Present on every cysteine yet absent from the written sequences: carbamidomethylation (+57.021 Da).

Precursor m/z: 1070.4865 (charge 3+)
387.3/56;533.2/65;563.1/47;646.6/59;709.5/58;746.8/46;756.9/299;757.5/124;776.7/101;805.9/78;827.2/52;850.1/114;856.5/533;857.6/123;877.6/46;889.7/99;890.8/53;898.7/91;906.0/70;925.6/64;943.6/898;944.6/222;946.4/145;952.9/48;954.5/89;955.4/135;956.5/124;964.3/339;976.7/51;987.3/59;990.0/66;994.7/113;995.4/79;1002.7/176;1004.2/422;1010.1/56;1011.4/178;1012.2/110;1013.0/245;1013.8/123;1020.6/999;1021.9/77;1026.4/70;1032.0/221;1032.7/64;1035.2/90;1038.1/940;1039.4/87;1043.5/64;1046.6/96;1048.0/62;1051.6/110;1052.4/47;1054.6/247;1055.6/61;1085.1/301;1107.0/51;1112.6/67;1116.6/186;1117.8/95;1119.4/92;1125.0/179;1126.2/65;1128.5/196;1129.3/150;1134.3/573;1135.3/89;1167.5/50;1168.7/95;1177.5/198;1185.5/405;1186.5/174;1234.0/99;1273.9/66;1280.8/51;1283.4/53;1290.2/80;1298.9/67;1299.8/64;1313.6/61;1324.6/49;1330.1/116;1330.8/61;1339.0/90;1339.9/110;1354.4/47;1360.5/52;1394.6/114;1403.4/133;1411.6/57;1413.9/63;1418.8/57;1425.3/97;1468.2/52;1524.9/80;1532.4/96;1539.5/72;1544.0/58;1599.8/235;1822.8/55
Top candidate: SAADQQRETES(+79.97)QQAGEDLLESPLLQEEK (80%); SAADQQRET(+79.97)ESQQAGEDLLESPLLQEEK (10%); S(+79.97)AADQQRETESQQAGEDLLESPLLQEEK (10%)
Peak identities for the first candidate:
| m/z | ion |
|---|---|
| 387.3 | y(3)-H2O |
| 533.2 | y(4) |
| 756.9 | b(14)-H3PO4++ |
| 805.9 | b(14)++ |
| 850.1 | b(16)-H3PO4++ |
| 856.5 | y(7) |
| 857.6 | y(7) isotope |
| 898.7 | b(16)++ |
| 925.6 | y(8)-H2O |
| 943.6 | y(8) |
| 944.6 | y(8) isotope |
| 964.3 | y(17)++ |
| 987.3 | b(9) |
| 1004.2 | b(18)-H2O++ |
| 1013.0 | b(18)++ |
| 1020.6 | b(19)-H3PO4++ |
| 1038.1 | precursor-H3PO4+++ |
| 1054.6 | y(9)-H2O |
| 1085.1 | b(20)-H3PO4++ |
| 1116.6 | b(10) |
| 1117.8 | b(10) isotope |
| 1125.0 | b(20)-H2O++ |
| 1128.5 | b(21)-H3PO4++ |
| 1134.3 | b(20)++ |
| 1167.5 | y(10)-H2O |
| 1168.7 | b(21)-H2O++ or y(10)-NH3 |
| 1177.5 | b(21)++ or b(22)-H3PO4++ |
| 1185.5 | y(10) |
| 1186.5 | y(10) isotope |
| 1234.0 | b(23)-H3PO4++ |
| 1280.8 | y(11)-H2O |
| 1283.4 | b(11) |
| 1290.2 | b(24)-H3PO4++ |
| 1298.9 | y(11) |
| 1299.8 | y(11) isotope |
| 1313.6 | b(12)-H3PO4 |
| 1330.1 | b(24)-H2O++ |
| 1339.0 | b(24)++ |
| 1354.4 | b(25)-H3PO4++ |
| 1403.4 | b(25)++ |
| 1411.6 | b(12) |
| 1413.9 | y(12) |
| 1418.8 | b(26)-H3PO4++ |
| 1524.9 | y(13)-H2O |
| 1532.4 | b(27)++ |
| 1539.5 | b(13) |
| 1599.8 | y(14) |

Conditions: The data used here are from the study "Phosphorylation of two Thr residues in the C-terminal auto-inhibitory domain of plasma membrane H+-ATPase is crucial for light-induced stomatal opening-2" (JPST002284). The sample derives from Arabidopsis thaliana. Conditions of this sample: material: guard cell protoplasts; extract: phosphopeptide enrichment (HAMMOC titania). The digesting enzyme was trypsin. MS instrument: LTQ Orbitrap. Fragment tolerance: 0.5 m/z.